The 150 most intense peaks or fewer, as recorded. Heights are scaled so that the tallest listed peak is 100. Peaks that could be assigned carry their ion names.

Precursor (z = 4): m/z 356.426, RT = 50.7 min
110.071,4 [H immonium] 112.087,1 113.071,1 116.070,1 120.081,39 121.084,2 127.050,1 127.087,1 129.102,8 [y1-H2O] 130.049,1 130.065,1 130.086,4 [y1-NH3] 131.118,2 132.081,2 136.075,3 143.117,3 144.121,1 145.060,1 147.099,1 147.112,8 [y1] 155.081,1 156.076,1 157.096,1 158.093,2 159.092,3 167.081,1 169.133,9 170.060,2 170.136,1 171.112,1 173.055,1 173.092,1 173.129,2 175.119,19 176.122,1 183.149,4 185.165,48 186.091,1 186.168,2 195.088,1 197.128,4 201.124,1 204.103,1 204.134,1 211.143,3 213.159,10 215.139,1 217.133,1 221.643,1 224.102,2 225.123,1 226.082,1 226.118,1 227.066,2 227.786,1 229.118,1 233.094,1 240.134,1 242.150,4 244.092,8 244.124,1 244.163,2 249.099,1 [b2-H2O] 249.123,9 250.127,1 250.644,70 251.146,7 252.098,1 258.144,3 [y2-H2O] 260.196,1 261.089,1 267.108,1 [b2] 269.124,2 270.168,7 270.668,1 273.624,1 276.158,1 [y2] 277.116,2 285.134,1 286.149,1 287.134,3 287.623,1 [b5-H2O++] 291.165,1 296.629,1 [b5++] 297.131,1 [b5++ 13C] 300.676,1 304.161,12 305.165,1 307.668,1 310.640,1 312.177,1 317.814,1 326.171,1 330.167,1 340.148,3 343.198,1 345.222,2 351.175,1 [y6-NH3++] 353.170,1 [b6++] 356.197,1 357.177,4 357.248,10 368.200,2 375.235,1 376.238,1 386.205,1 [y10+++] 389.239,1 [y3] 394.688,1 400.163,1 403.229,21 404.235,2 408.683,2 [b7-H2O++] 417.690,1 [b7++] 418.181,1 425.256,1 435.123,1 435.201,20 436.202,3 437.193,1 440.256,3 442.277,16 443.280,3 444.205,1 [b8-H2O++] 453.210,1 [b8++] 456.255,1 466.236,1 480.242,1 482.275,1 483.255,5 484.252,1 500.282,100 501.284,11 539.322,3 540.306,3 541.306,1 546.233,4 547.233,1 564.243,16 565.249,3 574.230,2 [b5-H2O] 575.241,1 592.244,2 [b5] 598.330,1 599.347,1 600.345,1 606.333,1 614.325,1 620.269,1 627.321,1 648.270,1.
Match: EHTSHLEAELEK
Estimated probability: 0.90
Backbone bonds with an ion: 8 of 11 | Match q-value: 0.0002 | Protein: Ribosome-binding protein 1 (Rrbp1, Q99PL5) | Location: 1395-1406 | Residues the ladder does not order: E1-H2, T3-H5

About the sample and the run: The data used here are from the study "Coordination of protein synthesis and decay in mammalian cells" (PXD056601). Species of origin: Mus musculus. Proteins were cut into peptides with trypsin. Fragmentation by HCD; spectra measured on Orbitrap Exploris 480.